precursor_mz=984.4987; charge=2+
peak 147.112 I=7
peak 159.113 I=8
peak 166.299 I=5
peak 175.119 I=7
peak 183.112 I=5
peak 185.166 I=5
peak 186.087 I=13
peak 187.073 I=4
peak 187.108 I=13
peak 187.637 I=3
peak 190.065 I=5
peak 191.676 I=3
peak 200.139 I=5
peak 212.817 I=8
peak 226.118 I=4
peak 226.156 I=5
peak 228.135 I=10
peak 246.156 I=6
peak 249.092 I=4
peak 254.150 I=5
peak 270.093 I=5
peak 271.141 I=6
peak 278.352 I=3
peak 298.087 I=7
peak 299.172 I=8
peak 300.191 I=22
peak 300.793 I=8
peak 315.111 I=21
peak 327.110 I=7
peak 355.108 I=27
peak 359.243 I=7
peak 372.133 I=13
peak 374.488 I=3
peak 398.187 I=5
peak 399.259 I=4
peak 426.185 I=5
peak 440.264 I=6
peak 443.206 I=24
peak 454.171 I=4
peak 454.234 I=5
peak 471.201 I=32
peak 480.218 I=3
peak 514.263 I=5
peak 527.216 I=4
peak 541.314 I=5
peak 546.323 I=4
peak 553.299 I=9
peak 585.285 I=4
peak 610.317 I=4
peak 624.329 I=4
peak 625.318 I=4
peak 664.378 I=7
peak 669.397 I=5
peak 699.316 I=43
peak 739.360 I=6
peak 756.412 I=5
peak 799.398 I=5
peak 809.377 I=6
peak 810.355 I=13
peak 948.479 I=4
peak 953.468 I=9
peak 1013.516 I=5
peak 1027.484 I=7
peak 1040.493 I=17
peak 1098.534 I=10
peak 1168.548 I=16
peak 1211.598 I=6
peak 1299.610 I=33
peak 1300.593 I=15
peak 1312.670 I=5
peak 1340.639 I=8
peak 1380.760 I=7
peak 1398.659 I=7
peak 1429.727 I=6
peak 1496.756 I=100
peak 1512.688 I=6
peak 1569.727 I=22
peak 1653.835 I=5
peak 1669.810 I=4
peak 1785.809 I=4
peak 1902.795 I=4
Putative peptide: SVIVGNVMQSSSDAAYLAR
Reliability: 99%
Theoretical neutral mass: 1966.9782 Da
Cleavages seen: 13 of 18
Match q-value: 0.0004
Protein: 3-ketoacyl-CoA thiolase, mitochondrial (Acaa2, P13437)
Residues: 53-71
Organism: Rattus norvegicus
Neutral mass: 1966.983 Da
Order not fixed by the main ion series: S1-V2, S11-D13, A14-Y16
Ion assignments: 175.119: y1, 246.156: y2, 359.243: y3, 664.378: y6, 953.468: y9, 1040.493: y10, 1168.548: y11, 1299.610: y12, 1398.659: y13, 1512.688: y14, 1569.727: y15, 187.108: b2, 300.191: b3, 399.259: b4, 669.397: b7, 553.299: b6-NH3, 159.113: a2, 271.141: internal-VGN

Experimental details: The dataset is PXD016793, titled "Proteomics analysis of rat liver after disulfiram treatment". This sample is of Rattus norvegicus origin. The sample: strain: Sprague-Dawley; material: liver; treatment: none (standard diet alone); dose: 0 mg/kg body weight; medium: standard diet; time: 12 weeks. Protease: trypsin. The instrument in this experiment was Q Exactive; ions were fragmented by HCD.